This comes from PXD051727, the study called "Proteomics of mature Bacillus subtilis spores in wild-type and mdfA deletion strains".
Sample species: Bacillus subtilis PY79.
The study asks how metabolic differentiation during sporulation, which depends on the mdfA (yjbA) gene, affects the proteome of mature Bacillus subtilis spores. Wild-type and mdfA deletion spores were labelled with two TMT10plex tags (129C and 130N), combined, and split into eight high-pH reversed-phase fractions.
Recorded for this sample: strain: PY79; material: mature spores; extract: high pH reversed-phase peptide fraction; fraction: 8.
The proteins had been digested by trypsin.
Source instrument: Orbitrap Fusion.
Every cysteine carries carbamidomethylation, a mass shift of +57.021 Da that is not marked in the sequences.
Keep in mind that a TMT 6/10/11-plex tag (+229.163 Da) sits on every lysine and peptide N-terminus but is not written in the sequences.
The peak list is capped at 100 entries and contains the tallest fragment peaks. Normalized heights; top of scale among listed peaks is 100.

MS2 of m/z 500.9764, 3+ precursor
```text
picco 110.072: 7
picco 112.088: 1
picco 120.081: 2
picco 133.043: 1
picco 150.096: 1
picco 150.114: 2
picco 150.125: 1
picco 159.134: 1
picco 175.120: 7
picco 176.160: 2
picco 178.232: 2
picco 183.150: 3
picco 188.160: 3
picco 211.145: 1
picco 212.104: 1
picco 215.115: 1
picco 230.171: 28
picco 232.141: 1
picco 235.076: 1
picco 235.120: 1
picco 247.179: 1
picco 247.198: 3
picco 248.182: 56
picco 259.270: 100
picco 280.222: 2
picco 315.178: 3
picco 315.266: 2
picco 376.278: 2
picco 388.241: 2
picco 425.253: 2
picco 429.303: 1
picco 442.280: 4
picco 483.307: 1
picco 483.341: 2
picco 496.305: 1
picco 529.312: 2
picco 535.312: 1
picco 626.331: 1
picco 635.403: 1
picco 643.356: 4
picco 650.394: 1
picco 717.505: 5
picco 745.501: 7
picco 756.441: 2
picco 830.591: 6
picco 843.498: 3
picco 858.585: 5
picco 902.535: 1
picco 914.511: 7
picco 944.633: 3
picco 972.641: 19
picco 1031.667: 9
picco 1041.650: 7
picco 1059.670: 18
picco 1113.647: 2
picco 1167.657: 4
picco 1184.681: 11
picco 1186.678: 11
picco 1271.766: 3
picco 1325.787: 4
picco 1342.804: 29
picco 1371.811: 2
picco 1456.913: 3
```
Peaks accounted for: 175.120 -> y1 +R; 232.141 -> y2 +G; 442.280 -> y4 +PI; 529.312 -> y5 +S; 643.356 -> y6 +N; 756.441 -> y7 +I; 914.511 -> y9 +GT; 745.501 -> b3 +KGT; 858.585 -> b4 +I; 1059.670 -> b6 +NS; 635.403 -> b8^2+ +PI; 215.115 -> y2-NH3; 425.253 -> y4-NH3; 626.331 -> y6-NH3; 1041.650 -> b6-H2O; 717.505 -> a3; 830.591 -> a4; 1031.667 -> a6; 112.088 -> Imm-R-NH3; 230.171 -> tag ion
Proposed peptide: KGTINSPIGR (confidence 0.90)
Mods: only the fixed ones; Theoretical neutral mass: 1499.9190 Da; Mass error: -7.7 ppm; Bonds covered: 7 of 9; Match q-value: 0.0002; Protein match: Uncharacterized RNA pseudouridine synthase YhcT (yhcT, P54604); Location: 182-191; Organism: Bacillus subtilis; Residues whose order the peaks leave open: G2-T3, P7-I8